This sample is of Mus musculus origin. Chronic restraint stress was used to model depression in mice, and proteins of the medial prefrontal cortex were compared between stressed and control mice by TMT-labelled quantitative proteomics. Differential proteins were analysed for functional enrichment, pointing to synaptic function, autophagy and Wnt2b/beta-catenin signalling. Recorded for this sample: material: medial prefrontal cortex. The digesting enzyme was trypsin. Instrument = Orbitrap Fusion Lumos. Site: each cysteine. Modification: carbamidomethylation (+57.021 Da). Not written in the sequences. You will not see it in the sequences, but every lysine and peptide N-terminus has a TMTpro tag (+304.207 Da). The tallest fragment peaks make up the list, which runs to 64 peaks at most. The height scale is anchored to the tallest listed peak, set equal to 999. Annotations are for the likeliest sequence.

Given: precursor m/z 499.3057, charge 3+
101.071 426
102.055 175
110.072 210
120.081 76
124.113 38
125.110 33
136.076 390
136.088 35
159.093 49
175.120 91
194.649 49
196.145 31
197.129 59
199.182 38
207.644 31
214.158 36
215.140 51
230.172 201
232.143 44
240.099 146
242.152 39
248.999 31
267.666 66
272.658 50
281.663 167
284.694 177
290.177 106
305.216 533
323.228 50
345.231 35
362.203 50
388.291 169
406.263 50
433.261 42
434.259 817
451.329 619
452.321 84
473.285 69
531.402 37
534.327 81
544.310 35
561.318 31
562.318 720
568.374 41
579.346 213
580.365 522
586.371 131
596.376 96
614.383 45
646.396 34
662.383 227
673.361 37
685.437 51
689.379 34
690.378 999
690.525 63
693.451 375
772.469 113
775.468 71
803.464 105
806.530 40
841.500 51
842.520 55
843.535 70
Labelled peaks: [(580.365, "y2 +EK"), (693.451, "y3 +L"), (806.530, "y4 +I"), (434.259, "b1 +E"), (562.318, "b2 +Q"), (690.378, "b3 +Q"), (803.464, "b4 +I"), (544.310, "b2-H2O"), (406.263, "a1"), (534.327, "a2"), (662.383, "a3"), (775.468, "a4"), (242.152, "int QI"), (101.071, "Imm-Q"), (102.055, "Imm-E"), (305.216, "tag ion")]
Putative peptide: EQQILEK
Posterior probability: 0.50
Other candidates: EQQLIEK (prob. 0.50)